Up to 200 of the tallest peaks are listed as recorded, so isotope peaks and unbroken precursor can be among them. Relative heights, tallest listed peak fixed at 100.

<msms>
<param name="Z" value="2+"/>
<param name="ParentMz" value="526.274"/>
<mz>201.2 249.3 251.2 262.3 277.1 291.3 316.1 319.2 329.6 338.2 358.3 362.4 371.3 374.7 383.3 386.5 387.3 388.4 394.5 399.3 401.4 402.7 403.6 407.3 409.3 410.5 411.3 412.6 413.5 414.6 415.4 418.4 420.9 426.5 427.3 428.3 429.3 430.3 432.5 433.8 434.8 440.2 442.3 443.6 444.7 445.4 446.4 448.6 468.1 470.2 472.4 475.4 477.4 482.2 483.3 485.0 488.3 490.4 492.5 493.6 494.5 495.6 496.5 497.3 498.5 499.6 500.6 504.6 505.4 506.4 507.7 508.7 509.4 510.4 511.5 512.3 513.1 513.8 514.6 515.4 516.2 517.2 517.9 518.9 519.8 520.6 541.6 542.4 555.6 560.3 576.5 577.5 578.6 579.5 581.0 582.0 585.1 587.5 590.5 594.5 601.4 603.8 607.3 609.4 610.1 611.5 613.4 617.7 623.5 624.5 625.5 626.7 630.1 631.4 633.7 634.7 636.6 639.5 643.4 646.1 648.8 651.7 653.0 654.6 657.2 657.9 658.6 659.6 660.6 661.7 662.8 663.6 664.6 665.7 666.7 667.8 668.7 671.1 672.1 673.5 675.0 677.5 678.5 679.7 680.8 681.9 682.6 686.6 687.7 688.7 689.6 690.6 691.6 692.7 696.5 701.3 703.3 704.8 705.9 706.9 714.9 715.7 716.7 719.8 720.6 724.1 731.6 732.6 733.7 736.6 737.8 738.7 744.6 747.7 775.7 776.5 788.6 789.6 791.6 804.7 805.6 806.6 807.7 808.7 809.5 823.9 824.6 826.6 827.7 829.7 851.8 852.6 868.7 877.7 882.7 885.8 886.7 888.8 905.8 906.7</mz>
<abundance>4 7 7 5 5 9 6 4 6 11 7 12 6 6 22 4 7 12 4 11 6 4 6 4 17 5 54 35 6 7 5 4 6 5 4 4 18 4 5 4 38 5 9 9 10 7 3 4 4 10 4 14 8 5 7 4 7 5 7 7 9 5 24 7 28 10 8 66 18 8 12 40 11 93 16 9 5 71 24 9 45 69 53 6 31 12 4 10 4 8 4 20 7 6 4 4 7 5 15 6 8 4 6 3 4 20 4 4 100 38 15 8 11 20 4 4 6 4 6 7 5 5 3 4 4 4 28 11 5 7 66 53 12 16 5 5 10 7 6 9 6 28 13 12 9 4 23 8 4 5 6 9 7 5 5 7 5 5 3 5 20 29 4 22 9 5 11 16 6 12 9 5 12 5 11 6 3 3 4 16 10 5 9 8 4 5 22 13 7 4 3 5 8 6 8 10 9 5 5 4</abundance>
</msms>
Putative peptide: EDAIITAYR [99%]
Formula: C46H74N12O16
Explained intensity: 17%
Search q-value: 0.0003
Assignments:
338.2,y2
409.3,y3
510.4,y4
623.5,y5
736.6,y6
807.7,y7
316.1,b3
429.3,b4
542.4,b5
643.4,b6
517.2,parent-H2O^2+
410.5,y3 M+1
430.3,b4 M+1
511.5,y4 M+1
624.5,y5 M+1

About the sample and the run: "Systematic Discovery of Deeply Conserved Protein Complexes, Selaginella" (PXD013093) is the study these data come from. The sample analysed here came from Selaginella moellendorffii. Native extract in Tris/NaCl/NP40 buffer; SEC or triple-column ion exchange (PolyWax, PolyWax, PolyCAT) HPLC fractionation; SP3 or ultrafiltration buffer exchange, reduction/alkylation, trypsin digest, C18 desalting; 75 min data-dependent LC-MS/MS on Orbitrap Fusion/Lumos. Conditions of this sample: run type: fraction series; material: green tissue; extract: native protein extract, size exclusion chromatography; fraction: SEC fraction 06. Peptides were produced with trypsin as the protease. Measured on Orbitrap Fusion Lumos. Fragment masses are of low resolution, good to about 0.5 m/z.